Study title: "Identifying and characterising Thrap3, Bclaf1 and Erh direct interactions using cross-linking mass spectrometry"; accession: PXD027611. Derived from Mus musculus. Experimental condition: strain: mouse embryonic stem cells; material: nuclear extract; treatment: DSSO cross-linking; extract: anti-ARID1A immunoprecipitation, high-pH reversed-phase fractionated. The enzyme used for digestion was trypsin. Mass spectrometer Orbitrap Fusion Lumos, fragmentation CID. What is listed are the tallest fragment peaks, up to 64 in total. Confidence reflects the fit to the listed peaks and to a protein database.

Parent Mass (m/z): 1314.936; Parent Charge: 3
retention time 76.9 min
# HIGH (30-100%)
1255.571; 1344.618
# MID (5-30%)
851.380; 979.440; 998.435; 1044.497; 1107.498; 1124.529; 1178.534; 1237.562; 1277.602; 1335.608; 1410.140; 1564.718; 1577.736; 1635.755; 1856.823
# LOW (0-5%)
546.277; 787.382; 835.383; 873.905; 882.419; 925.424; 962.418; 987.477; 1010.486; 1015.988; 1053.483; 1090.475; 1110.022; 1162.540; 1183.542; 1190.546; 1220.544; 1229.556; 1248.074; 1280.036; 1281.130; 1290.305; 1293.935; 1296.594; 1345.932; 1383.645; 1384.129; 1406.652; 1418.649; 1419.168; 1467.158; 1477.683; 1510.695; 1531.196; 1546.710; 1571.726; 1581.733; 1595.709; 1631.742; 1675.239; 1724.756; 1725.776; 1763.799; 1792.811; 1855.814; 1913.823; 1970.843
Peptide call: VSAPPGSSAQQNMPPQM[+15.9949]MGGPIQASAEVAQQGTM[+15.9949]WQGR (85%); else VSAPPGSSAQQNMPPQMM[+15.9949]GGPIQASAEVAQQGTM[+15.9949]WQGR (15%)
Modifications: oxidation on M17 and oxidation on M34 | Formula: C163H260N50O56S4 | Theoretical neutral mass: 3941.7917 Da | Share of listed intensity explained: 80% | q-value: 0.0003 | Source protein: AT-rich interactive domain-containing protein 1A (Arid1a, A2BH40) | Precursor neutral mass: 3941.786 Da
Ion assignments (top candidate): y4 at 546.277, y7-CH4SO at 787.382, y7 at 851.380, y8-NH3 at 962.418, y8 at 979.440, y18++ at 987.477, b11 at 1010.486, y19++ at 1015.988, y20++ at 1044.497, y9-NH3 at 1090.475, y9 at 1107.498, y21++ at 1110.022, b12 at 1124.529, y10 at 1178.534, y22++ at 1183.542, b13-H2O at 1237.562, b13 at 1255.571, y11 at 1277.602, b14-NH3 at 1335.608, y25++ at 1344.618, y12 at 1406.652, y26++ at 1410.140, y27++ at 1467.158, y13 at 1477.683, y28++ at 1531.196, y14-H2O at 1546.710, y14 at 1564.718, b16 at 1577.736, y15 at 1635.755, b17 at 1724.756, y16 at 1763.799, b18 at 1855.814, b18 M+1 at 1856.823